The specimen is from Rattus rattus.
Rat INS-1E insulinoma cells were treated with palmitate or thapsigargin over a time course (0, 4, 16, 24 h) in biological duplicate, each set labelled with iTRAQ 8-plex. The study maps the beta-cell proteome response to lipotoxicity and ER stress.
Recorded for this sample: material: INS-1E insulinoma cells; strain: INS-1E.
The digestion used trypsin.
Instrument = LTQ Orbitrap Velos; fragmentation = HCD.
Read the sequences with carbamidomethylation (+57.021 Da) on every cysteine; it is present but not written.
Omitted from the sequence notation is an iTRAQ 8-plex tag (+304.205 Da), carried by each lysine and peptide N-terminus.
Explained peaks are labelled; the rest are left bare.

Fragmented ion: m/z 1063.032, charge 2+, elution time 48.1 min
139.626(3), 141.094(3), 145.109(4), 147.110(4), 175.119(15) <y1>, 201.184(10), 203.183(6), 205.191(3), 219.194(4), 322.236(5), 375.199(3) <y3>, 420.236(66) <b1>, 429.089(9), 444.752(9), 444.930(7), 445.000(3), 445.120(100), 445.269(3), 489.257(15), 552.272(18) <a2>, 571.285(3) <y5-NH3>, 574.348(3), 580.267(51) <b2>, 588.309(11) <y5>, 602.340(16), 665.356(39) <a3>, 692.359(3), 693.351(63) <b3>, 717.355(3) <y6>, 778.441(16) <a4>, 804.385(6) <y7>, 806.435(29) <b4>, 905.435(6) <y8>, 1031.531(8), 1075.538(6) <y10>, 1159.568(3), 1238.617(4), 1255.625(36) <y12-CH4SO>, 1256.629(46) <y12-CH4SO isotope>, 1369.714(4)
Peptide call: DCLIPM[Oxidation]GITSENVAER
Match confidence: confident, 99%
Share of listed intensity explained: 65%
Cleavages seen: 11 of 15
Neutral mass: 2124.049 Da
Order not shown by the fragments: P5-M6, G7-I8, N12-V13, A14-E15